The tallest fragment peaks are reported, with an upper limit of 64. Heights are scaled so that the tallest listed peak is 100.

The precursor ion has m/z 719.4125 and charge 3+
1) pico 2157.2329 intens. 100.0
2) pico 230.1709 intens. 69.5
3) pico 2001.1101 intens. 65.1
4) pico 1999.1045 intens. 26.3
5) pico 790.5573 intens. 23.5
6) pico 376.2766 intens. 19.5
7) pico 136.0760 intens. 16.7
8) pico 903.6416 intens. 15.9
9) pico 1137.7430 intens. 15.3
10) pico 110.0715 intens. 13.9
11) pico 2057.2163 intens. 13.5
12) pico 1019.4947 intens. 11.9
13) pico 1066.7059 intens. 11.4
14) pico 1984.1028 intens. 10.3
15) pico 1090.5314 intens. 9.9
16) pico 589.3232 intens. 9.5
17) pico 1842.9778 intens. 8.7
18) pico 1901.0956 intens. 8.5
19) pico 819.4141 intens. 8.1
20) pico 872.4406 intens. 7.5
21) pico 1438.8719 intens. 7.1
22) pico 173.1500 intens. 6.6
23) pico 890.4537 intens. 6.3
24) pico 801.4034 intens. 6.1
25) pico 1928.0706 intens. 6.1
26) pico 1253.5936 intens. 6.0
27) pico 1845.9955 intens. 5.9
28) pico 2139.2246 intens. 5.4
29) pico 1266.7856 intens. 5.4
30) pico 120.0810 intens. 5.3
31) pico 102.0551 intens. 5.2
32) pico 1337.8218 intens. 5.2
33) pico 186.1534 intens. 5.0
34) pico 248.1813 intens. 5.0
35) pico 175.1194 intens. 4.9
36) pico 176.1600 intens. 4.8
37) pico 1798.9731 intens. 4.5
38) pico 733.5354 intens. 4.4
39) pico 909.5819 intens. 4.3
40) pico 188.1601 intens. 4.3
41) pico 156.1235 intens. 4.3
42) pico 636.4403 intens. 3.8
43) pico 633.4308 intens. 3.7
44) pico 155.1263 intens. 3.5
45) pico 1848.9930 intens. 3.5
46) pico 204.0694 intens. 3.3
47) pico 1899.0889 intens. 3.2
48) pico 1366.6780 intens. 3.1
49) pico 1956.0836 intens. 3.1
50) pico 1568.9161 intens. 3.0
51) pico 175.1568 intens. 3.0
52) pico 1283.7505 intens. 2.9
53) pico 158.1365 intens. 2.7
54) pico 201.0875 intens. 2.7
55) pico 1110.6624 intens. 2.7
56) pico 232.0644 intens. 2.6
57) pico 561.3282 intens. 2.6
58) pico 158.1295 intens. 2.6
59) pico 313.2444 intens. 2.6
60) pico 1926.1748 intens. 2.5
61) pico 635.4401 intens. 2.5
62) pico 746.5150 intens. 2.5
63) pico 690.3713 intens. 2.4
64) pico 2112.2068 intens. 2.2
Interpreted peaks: imm. E = 102.06; imm. Y = 136.08; whole tag = 230.17; y1+ = 376.28; a2+ = 561.33; b2+ = 589.32; a3+ = 690.37; y2+ = 733.54; y3+ = 790.56; b4-H2O+ = 801.40; b4+ = 819.41; b5-H2O+ = 872.44; b5+ = 890.45; y4+ = 903.64; b6+ = 1019.49; y5+ = 1066.71; b7+ = 1090.53; y6+ = 1137.74; b8+ = 1253.59; y7+ = 1266.79; y8+ = 1337.82; b9+ = 1366.68; y9+ = 1438.87
Peptide matches:
* (tmt)-MK(succ)ETAEAYLGK(tmt)K(tmt) - 90%
Modified residues: a TMT 6/10/11-plex tag on the N-terminus, succinylation on K2, a TMT 6/10/11-plex tag on K11 and a TMT 6/10/11-plex tag on K12
Calculated monoisotopic mass: 2155.2167 Da
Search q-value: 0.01
Protein match: Endoplasmic reticulum chaperone BiP (HSPA5, P11021)
Location: 153-164
Protein's organism: Homo sapiens

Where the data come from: The biological source of the sample is Homo sapiens. Digest: trypsin. Analysis was carried out on Q Exactive HF-X. Note that fragments of known charge are reported as if singly charged.